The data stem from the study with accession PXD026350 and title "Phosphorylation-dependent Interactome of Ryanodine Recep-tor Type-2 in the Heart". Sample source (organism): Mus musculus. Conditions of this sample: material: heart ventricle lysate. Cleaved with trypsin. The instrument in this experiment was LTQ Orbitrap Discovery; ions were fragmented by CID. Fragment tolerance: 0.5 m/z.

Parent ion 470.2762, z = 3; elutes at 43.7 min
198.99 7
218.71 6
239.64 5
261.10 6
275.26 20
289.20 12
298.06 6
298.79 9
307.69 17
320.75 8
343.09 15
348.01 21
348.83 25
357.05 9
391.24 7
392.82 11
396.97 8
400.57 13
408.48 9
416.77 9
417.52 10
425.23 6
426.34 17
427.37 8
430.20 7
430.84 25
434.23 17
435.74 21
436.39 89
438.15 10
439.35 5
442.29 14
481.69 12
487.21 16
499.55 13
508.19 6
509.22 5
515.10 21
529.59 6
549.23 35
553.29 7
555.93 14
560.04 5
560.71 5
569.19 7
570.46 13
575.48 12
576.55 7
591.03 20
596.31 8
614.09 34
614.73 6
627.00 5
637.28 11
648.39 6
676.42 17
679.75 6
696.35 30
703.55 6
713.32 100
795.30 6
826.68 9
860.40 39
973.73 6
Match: (+57.02)-VIRSTVFLFNR
ID confidence: favoured
Lower-ranked matches: none
Observed mass: 1407.807 Da
Peaks accounted for: [(713.32, "b6"), (436.39, "y3"), (860.40, "b7"), (549.23, "y4"), (614.09, "b5"), (696.35, "y5"), (430.84, "b7 2+"), (275.26, "y4 2+"), (307.69, "b5 2+"), (426.34, "b3"), (487.21, "b8 2+"), (570.46, "y9 2+"), (289.20, "y2"), (357.05, "b6 2+"), (298.79, "b5-H2O 2+"), (596.31, "b5-H2O"), (795.30, "y6"), (218.71, "y3 2+"), (627.00, "y10 2+"), (560.71, "b9 2+")]